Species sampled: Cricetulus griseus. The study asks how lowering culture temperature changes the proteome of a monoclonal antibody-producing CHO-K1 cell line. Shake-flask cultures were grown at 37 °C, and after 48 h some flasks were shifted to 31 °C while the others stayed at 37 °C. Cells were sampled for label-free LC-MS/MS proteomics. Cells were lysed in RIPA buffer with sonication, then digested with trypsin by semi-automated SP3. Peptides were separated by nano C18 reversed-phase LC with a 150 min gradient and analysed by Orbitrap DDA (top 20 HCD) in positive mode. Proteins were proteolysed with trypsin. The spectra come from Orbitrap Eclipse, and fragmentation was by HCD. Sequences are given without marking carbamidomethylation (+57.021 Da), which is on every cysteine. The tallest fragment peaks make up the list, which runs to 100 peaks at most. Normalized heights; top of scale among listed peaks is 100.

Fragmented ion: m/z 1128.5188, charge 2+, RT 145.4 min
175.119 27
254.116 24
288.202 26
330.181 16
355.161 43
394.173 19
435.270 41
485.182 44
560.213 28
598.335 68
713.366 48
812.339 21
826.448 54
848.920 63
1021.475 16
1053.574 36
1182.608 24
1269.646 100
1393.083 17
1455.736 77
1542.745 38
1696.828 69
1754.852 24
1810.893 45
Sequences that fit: {"(+42.01)-AACTGGPGSWSENILDYFLR": "very high, 99%"}
Modifications: acetylation on the N-terminus; Elemental formula: C100H146N26O32S; Precursor error: -3.8 ppm; Bonds covered: 13 of 19; Protein's organism: Cricetulus griseus; Stretches of unproven order: A1-T4, P7-G8, N13-I14
Fragment matches: 175.119 = y1, 288.202 = y2, 435.270 = y3, 598.335 = y4, 713.366 = y5, 826.448 = y6, 1053.574 = y8, 1182.608 = y9, 1269.646 = y10, 1455.736 = y11, 1542.745 = y12, 1696.828 = y14, 848.920 = y14²⁺, 1810.893 = y16, 560.213 = b6, 485.182 = b5-H2O